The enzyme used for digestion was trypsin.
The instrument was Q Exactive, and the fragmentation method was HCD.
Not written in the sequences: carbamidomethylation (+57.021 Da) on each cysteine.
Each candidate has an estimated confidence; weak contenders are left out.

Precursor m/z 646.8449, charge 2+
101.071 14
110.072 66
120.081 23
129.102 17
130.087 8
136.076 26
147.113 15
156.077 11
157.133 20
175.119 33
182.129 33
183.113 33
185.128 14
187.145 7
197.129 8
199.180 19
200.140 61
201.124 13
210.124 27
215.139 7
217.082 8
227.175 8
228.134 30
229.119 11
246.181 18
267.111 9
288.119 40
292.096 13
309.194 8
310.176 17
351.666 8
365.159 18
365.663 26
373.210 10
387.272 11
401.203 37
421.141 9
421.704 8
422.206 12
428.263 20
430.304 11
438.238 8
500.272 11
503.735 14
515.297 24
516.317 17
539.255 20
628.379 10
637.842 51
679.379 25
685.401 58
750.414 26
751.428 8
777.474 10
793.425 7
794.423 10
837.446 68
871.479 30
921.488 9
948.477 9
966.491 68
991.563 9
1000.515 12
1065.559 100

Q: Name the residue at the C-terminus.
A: R (arginine).

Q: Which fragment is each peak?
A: 101.071 (a(1)) | 136.076 (immonium Y) | 175.119 (y(1)) | 200.140 (a(2)) | 201.124 (internal VE-CO) | 210.124 (b(2)-H2O) | 217.082 (internal ES) | 228.134 (b(2)) | 229.119 (internal VE) | 288.119 (internal ESA) | 309.194 (b(3)-H2O) | 310.176 (b(3)-NH3) | 387.272 (y(3)) | 438.238 (b(4)-H2O) | 516.317 (y(4)) | 637.842 (precursor-H2O 2+) | 679.379 (y(5)) | 750.414 (y(6)) | 837.446 (y(7)) | 948.477 (y(8)-H2O) | 966.491 (y(8)) | 1065.559 (y(9))

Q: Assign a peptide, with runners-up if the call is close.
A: {"QVVESAYEVIR": "99%"}
Another precursor seems to contribute: SGM[Oxidation]EWGLSPVGR, charge 2, m/z 646.31; its peaks: 292.096 (b(3)) | 421.141 (b(4)) | 428.263 (y(4)) | 515.297 (y(5)) | 628.379 (y(6)) | 685.401 (y(7)) | 871.479 (y(8)) | 1000.515 (y(9))